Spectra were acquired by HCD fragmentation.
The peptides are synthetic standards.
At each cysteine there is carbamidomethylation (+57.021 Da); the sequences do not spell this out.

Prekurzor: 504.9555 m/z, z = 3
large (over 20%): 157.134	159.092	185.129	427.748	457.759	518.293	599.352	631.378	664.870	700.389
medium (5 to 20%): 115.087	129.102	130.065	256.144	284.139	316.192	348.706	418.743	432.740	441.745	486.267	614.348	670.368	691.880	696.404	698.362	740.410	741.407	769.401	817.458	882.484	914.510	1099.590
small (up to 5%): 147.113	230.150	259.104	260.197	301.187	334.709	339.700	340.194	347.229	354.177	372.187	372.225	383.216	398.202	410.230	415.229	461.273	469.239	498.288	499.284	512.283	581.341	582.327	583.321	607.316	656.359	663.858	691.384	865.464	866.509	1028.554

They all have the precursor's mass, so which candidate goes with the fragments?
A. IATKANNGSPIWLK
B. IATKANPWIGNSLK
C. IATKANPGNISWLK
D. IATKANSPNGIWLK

Which one? B, IATKANPWIGNSLK. Tally of matched b and y ions: 12 for A, 22 for B, 14 for C and 11 for D.

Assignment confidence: 0.99
Fragment annotation:
147.113: y1 +K
260.197: y2 +L
347.229: y3 +S
461.273: y4 +N
518.293: y5 +G
631.378: y6 +I
316.192: y6++
817.458: y7 +W
914.510: y8 +P
457.759: y8++
1028.554: y9 +N
1099.590: y10 +A
614.348: y11++ +K
664.870: y12++ +T
700.389: y13++ +A
185.129: b2 +IA
599.352: b6
696.404: b7 +P
348.706: b7++
882.484: b8 +W
441.745: b8++
498.288: b9++ +I
129.102: y1-H2O
656.359: y12-NH3++
691.384: y13-H2O++
691.880: y13-NH3++
581.341: b6-H2O
582.327: b6-NH3
339.700: b7-H2O++
340.194: b7-NH3++
865.464: b8-NH3
432.740: b8-H2O++
157.134: a2
499.284: precursor-NH3+++
230.150: TK internal
256.144: PW-CO internal
259.104: GNS internal
284.139: PW internal
301.187: ATK internal
372.187: IGNS internal
372.225: ATKA internal
415.229: TKAN internal
159.092: Imm-W